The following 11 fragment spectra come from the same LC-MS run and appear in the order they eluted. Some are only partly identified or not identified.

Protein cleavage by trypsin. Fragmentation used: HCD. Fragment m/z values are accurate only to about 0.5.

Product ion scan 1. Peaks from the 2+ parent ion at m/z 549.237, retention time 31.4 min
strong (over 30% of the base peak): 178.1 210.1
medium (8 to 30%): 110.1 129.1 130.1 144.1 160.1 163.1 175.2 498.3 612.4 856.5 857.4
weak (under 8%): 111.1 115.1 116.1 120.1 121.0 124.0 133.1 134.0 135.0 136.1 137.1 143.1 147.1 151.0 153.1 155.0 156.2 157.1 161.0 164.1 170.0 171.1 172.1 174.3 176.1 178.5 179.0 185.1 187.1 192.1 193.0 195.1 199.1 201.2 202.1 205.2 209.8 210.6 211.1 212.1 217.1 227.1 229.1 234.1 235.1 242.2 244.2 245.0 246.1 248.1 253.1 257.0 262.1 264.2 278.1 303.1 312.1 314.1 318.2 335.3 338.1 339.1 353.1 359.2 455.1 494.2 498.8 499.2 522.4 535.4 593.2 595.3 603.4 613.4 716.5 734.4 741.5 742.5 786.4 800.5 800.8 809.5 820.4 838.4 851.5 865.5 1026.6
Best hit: AGLDENYC[Carbamidomethyl]R [0.90]
Formula: C44H68N14O17S
Fragment ions: y1 = 175.2, y2 = 335.3, y3 = 498.3, y4 = 612.4, y6 = 856.5, b2 = 129.1, b3 = 242.2, y2-NH3 = 318.2, y4-NH3 = 595.3, y6-H2O = 838.4, y4 iso1 = 613.4, y6 iso1 = 857.4

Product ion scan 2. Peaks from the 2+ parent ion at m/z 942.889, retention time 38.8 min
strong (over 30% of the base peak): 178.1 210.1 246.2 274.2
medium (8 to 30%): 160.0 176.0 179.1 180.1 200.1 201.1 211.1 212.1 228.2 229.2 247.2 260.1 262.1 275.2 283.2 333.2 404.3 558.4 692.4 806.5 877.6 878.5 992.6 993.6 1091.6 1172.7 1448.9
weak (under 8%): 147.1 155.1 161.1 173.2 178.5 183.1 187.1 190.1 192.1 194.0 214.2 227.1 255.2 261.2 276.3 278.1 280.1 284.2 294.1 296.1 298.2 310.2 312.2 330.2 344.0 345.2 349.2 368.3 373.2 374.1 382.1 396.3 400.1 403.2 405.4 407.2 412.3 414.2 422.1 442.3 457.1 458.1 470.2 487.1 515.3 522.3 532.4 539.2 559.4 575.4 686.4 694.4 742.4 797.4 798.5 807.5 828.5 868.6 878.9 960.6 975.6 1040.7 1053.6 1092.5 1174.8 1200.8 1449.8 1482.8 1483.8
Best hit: C[Carbamidomethyl]IVNC[Carbamidomethyl]M[Oxidation]VDANC[Carbamidomethyl]QAGEK [0.99]
Formula: C72H121N23O28S4
Fragment ions: y1 = 147.1, y2 = 276.3, y3 = 333.2, y4 = 404.3, y5 = 532.4, y6 = 692.4, y7 = 806.5, y8 = 877.6, y9 = 992.6, y10 = 1091.6, b2 = 274.2, y5-NH3 = 515.3, y9-NH3 = 975.6, a2 = 246.2, y4 iso1 = 405.4, y7 iso1 = 807.5, y8 iso1 = 878.5, y9 iso1 = 993.6, y10 iso1 = 1092.5

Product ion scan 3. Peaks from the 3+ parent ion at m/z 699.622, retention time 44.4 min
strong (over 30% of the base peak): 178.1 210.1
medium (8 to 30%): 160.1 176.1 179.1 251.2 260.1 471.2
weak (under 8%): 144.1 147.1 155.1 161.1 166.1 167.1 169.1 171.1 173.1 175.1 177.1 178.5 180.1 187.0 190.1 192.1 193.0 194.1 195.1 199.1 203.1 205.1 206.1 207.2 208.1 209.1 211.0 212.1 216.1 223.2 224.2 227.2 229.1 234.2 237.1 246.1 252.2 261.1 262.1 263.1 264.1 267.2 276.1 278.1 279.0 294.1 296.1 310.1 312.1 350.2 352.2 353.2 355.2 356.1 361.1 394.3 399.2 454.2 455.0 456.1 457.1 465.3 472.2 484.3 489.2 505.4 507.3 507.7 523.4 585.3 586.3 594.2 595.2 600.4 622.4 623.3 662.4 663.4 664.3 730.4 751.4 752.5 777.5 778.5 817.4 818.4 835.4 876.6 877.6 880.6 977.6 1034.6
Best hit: GC[Carbamidomethyl]HETYSLDGPEEVEC[Carbamidomethyl]SK [0.99]
Formula: C85H129N23O35S2
Fragment ions: y2 = 234.2, y3 = 394.3, y4 = 523.4, y5 = 622.4, y6 = 751.4, b3 = 355.2, b3(2+) = 178.1, b4 = 484.3, b5 = 585.3, b7 = 835.4, y4-H2O = 505.4, b7-H2O = 817.4, y5 iso1 = 623.3, y6 iso1 = 752.5, b7-H2O iso1 = 818.4

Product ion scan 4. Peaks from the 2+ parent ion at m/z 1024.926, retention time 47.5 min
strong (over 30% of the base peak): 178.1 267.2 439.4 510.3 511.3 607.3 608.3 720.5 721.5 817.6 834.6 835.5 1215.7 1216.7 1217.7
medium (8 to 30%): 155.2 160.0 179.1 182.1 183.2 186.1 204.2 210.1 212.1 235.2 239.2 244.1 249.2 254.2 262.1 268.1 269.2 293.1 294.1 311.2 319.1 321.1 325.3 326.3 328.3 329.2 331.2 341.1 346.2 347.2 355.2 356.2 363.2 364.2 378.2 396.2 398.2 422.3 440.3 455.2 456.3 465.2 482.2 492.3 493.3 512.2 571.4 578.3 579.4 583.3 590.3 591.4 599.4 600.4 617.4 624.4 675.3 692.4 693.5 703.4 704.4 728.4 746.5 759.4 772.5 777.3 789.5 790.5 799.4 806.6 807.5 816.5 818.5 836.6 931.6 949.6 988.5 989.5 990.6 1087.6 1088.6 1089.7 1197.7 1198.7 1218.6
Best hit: HEENPINPGVGQC[Carbamidomethyl]C[Carbamidomethyl]TSSY [0.99]
Formula: C83H125N25O32S2
Fragment ions: y1 = 182.1, y5 = 617.4, y6 = 777.3, y11 = 1215.7, b2 = 267.2, b3 = 396.2, b4 = 510.3, b5 = 607.3, b6 = 720.5, b7 = 834.6, b8 = 931.6, b9 = 988.5, b10 = 1087.6, b2-H2O = 249.2, b3-H2O = 378.2, b4-H2O = 492.3, b4-NH3 = 493.3, b5-NH3 = 590.3, b6-NH3 = 703.4, b7-H2O = 816.5, b7-NH3 = 817.6, a2 = 239.2, a4 = 482.2, a5 = 579.4, a6 = 692.4, b4 iso1 = 511.3, b6-NH3 iso1 = 704.4, b7-NH3 iso1 = 818.5

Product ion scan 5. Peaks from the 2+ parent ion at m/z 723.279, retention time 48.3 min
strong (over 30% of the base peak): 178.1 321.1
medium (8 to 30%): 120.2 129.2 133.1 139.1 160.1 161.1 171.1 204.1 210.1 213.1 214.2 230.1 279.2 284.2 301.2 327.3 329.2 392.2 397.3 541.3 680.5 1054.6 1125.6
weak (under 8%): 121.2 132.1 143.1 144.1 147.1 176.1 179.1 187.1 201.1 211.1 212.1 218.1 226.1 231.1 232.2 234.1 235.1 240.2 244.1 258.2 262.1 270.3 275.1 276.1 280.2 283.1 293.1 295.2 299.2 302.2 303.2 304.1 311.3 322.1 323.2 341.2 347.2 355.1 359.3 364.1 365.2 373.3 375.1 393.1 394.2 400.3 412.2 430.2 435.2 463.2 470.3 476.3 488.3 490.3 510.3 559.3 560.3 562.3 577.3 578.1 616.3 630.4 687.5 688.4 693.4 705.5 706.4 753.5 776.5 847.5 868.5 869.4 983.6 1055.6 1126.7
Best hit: C[Carbamidomethyl]C[Carbamidomethyl]AADDKEGC[Carbamidomethyl]FL [0.99]
Formula: C57H88N16O22S3
Fragment ions: y1 = 132.1, y2 = 279.2, y6 = 753.5, y7 = 868.5, y8 = 983.6, y9 = 1054.6, y10 = 1125.6, b2 = 321.1, b3 = 392.2, b4 = 463.2, b6 = 693.4, b2-H2O = 303.2, a1 = 133.1, a2 = 293.1, a3 = 364.1, a4 = 435.2, imm. F = 120.2, b3 iso1 = 393.1, y9 iso1 = 1055.6, y10 iso1 = 1126.7

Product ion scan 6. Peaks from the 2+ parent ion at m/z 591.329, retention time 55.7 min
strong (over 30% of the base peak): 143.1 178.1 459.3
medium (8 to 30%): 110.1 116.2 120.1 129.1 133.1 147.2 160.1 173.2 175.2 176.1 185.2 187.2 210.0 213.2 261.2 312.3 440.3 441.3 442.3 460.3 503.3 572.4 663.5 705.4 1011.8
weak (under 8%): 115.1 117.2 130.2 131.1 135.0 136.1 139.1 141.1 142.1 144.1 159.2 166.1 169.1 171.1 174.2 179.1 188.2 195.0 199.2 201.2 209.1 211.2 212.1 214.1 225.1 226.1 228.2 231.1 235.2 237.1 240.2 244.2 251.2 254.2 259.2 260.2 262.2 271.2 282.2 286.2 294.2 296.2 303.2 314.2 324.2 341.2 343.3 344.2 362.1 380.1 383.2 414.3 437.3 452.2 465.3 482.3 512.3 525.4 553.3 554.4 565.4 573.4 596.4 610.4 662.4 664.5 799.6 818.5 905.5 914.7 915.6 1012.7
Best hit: [Carbamidomethyl]-LPDVQLPTNK [0.85]
Formula: C52H88N14O17
Fragment ions: y1 = 147.2, y2 = 261.2, y4 = 459.3, y5 = 572.4, y7 = 799.6, y9 = 1011.8, b1 = 171.1, b3 = 383.2, b4 = 482.3, b5 = 610.4, y1-H2O = 129.1, y2-NH3 = 244.2, y5-H2O = 554.4, b6-H2O = 705.4, a1 = 143.1, a2 = 240.2, y4 iso1 = 460.3, y9 iso1 = 1012.7

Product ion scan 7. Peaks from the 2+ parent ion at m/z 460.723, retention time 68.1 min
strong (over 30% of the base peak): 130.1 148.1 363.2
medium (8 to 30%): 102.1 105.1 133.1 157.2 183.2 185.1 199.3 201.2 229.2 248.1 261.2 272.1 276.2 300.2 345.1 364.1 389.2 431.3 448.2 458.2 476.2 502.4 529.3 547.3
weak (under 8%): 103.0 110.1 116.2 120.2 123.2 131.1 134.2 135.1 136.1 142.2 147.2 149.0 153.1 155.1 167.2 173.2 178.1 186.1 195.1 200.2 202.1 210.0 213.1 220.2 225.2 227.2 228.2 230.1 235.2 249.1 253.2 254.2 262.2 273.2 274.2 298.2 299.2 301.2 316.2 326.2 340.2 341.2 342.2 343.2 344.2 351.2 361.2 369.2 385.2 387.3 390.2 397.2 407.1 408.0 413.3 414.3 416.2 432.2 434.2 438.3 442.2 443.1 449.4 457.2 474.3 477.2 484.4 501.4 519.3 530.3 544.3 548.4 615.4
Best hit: SC[Carbamidomethyl]DLALLE [0.99]
Formula: C38H65N9O15S
Fragment ions: y1 = 148.1, y2 = 261.2, b2 = 248.1, b3 = 363.2, b4 = 476.2, b5 = 547.3, y1-H2O = 130.1, b3-H2O = 345.1, b4-H2O = 458.2, b5-H2O = 529.3, a2 = 220.2, a4 = 448.2, b3 iso1 = 364.1, b4 iso1 = 477.2, b5-H2O iso1 = 530.3, b5 iso1 = 548.4

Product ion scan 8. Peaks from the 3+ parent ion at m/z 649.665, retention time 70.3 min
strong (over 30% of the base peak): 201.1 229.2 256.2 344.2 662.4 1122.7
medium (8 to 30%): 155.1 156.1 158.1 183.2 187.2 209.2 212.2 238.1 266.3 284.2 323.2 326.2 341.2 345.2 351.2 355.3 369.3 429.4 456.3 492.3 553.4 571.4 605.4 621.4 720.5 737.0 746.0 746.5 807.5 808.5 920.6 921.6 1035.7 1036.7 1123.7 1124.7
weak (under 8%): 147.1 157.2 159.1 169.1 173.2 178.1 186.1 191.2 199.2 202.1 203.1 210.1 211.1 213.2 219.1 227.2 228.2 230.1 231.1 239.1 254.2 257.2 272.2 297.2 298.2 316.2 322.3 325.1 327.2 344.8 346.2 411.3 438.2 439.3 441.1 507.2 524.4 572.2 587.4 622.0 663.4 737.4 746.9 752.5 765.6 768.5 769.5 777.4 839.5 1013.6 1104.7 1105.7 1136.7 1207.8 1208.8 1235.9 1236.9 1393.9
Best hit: LDDLPGTLSDLSDLHAHK [0.99]
Formula: C84H135N23O30
Fragment ions: y1 = 147.1, y2 = 284.2, y3 = 355.3, y4 = 492.3, y5 = 605.4, y6 = 720.5, y8 = 920.6, y10 = 1122.7, y14(2+) = 746.0, b2 = 229.2, b3 = 344.2, y2-H2O = 266.3, y5-H2O = 587.4, y14-H2O(2+) = 737.0, b3-H2O = 326.2, a2 = 201.1, a3 = 316.2, y7 or b8-H2O = 807.5, y8 iso1 = 921.6, y10 iso1 = 1123.7

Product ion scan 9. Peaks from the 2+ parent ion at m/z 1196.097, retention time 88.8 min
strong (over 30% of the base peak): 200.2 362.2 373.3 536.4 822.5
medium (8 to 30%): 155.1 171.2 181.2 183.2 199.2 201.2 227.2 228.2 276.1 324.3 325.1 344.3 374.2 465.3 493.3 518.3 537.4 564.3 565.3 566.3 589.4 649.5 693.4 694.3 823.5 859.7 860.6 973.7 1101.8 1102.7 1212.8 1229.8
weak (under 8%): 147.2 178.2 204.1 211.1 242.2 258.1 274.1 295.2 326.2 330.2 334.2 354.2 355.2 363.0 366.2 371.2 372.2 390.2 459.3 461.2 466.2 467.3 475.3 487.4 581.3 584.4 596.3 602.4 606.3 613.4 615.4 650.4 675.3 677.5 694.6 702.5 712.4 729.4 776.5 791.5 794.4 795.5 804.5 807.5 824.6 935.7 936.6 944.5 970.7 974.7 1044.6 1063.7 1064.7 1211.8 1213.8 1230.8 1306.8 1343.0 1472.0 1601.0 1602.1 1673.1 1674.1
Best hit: [Carbamidomethyl]-GIPTYMAEEIQGANPILYPEK [0.70]
Fragment ions: y1 = 147.2, y2 = 276.1, y3 = 373.3, y4 = 536.4, y5 = 649.5, y7 = 859.7, y8 = 973.7, y9 = 1044.6, y10 = 1101.8, y11 = 1229.8, y11(2+) = 615.4, y12 = 1343.0, y13 = 1472.0, y14 = 1601.0, b5 = 589.4, b7 = 791.5, y3-H2O = 355.2, y4-H2O = 518.3, y11-H2O = 1211.8, y11-NH3 = 1212.8, b6-H2O = 702.5, a2 = 200.2, y3 iso1 = 374.2, y4 iso1 = 537.4, y5 iso1 = 650.4, y7 iso1 = 860.6, y8 iso1 = 974.7, y10 iso1 = 1102.7, y11-NH3 iso1 = 1213.8, y11 iso1 = 1230.8, y14 iso1 = 1602.1

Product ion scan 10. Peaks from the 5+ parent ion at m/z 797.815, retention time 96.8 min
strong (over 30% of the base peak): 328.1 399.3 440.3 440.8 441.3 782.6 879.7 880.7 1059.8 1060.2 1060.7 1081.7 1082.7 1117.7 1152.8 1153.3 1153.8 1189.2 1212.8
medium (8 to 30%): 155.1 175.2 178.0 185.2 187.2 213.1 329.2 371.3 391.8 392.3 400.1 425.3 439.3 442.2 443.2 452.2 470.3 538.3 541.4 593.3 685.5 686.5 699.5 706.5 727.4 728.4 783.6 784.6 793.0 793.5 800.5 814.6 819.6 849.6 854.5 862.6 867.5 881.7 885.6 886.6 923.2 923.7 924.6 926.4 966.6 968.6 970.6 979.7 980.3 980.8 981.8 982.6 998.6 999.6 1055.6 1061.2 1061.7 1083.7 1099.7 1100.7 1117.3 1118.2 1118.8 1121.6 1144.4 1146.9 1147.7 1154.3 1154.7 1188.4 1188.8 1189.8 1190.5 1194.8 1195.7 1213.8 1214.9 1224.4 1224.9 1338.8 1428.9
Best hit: LTDHPYASLTLPDDAAADC[Carbamidomethyl]LFLRPGQPGLPPFLLHR [0.99]
Formula: C182H278N48O51S
Fragment ions: y1 = 175.2, y3 = 425.3, y5 = 685.5, y6 = 782.6, y7 = 879.7, y7(2+) = 440.3, y10 = 1146.9, y13 = 1428.9, y16(2+) = 923.2, y18(2+) = 1059.8, y19(2+) = 1117.3, y20(2+) = 1152.8, y21(2+) = 1188.4, y24(2+) = 1338.8, b9 = 998.6, b10 = 1099.7, b11 = 1212.8, b8-H2O = 867.5, b10-H2O = 1081.7, b11-H2O = 1194.8, a6 = 699.5, a9 = 970.6, y17(2+) or b27(3+) = 979.7, y5 iso1 = 686.5, y6 iso1 = 783.6, y7 iso1 = 880.7, b9 iso1 = 999.6, b10-H2O iso1 = 1082.7, y10 iso1 = 1147.7, b11-H2O iso1 = 1195.7, b11 iso1 = 1213.8

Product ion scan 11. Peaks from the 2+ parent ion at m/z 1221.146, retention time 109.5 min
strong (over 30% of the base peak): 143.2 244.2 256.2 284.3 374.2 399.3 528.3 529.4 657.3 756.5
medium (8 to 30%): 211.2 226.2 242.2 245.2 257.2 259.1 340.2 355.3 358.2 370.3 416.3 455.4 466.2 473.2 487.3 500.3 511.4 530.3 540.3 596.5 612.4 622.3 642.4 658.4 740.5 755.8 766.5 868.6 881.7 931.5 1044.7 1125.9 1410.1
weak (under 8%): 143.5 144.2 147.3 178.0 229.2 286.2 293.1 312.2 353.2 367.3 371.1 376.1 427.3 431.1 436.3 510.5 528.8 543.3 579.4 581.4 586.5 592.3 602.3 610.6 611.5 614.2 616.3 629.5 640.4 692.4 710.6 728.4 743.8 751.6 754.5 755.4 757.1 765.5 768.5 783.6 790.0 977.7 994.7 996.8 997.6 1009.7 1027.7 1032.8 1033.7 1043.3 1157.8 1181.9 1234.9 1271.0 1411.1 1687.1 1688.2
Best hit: [Carbamidomethyl]-ILDEEVFEGDIQQLLIIGDPK [0.75]
Fragment ions: y1 = 147.3, y2 = 244.2, y4 = 416.3, y5 = 529.4, y6 = 642.4, y7 = 755.4, y8 = 868.6, y9 = 996.8, b2 = 284.3, b3 = 399.3, b4 = 528.3, b5 = 657.3, b6 = 756.5, y2-H2O = 226.2, y5-H2O = 511.4, b4-H2O = 510.5, b5-NH3 = 640.4, a1 = 143.2, a2 = 256.2, a4 = 500.3, a5 = 629.5, a6 = 728.4, y5 iso1 = 530.3, b5 iso1 = 658.4